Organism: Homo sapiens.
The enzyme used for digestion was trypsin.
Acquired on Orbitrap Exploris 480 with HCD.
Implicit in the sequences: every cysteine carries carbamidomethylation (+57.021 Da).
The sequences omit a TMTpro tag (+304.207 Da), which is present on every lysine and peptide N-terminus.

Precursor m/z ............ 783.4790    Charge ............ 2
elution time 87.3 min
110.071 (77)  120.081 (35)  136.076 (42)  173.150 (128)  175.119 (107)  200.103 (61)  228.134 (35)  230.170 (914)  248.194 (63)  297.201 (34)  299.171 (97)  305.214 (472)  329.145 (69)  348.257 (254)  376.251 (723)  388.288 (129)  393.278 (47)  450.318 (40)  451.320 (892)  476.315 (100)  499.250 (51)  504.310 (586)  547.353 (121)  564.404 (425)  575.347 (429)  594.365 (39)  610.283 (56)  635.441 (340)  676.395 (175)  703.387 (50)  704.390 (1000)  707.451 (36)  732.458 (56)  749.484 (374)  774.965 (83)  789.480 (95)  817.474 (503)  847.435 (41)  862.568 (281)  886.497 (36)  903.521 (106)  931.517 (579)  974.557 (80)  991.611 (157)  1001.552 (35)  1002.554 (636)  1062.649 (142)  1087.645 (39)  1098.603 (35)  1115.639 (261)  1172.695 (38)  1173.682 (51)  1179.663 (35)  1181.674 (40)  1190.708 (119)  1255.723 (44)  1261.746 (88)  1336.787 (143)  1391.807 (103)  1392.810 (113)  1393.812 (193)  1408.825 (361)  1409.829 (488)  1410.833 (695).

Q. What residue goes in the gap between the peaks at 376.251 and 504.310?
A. Here the gap is 128.059, a match for glutamine (Q) with its residue mass of 128.059.

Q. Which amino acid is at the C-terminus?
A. The residue is lysine (K).

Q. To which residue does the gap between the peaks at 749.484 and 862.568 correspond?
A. Gap: 113.084 | Match: leucine or isoleucine (L/I) | Residue mass: 113.084

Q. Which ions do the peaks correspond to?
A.
451.320  y1
564.404  y2
635.441  y3
749.484  y4
862.568  y5
991.611  y6
1062.649  y7
1190.708  y8
376.251  b1
504.310  b2
575.347  b3
704.390  b4
817.474  b5
931.517  b6
1002.554  b7
1115.639  b8
732.458  y4-17
1172.695  y8-18
1173.682  y8-17
1098.603  b8-17
348.257  a1
476.315  a2
547.353  a3
676.395  a4
789.480  a5
903.521  a6
974.557  a7
1087.645  a8
774.965  prec-17^2
200.103  int(QA)
228.134  int(LN)
299.171  int(LNA)
329.145  int(QAE)
305.214  tag ion

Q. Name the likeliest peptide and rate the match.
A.
#1 AQAELNALK [firm]

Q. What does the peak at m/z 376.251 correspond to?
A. The ion at m/z 376.251 is b1, corresponding to the first residue (A), charge 1+.